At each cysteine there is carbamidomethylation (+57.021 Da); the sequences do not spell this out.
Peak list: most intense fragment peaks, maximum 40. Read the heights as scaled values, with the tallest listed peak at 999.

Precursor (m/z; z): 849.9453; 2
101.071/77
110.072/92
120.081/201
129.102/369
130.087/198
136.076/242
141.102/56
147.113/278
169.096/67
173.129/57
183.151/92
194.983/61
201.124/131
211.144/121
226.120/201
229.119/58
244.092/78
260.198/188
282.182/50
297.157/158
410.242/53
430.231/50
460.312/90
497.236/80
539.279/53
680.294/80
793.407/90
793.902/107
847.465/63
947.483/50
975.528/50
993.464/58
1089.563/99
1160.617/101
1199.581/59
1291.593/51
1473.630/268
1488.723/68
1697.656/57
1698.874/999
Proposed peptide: LPAQEANQCVQSILK
Conf.: 99%
Calculated monoisotopic mass: 1697.8771 Da
Bond coverage: 11 of 14
Protein match: CCR4-NOT transcription complex subunit 11 (Tb08.26N11.430, Q581Y6)
Residues: 320-334
Protein's organism: Trypanosoma brucei
Peak labels:
147.113: y1
260.198: y2
460.312: y4
847.465: y7
975.528: y8
1089.563: y9
1160.617: y10
1488.723: y13
793.407: y14^2+
211.144: b2
282.182: b3
410.242: b4
539.279: b5
129.102: y1-18
130.087: y1-17
183.151: a2
297.157: int(PAQ)
497.236: int(PAQEA)
101.071: immonium Q

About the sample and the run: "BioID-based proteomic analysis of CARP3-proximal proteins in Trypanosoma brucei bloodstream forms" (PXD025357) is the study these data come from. The sample was sourced from Trypanosoma brucei. Experimental condition: material: cells; time: bloodstream form. The proteins underwent trypsin digestion. Tandem mass spectra were obtained on Q Exactive. Fragments with a clear isotope pattern were recalculated as singly charged ions.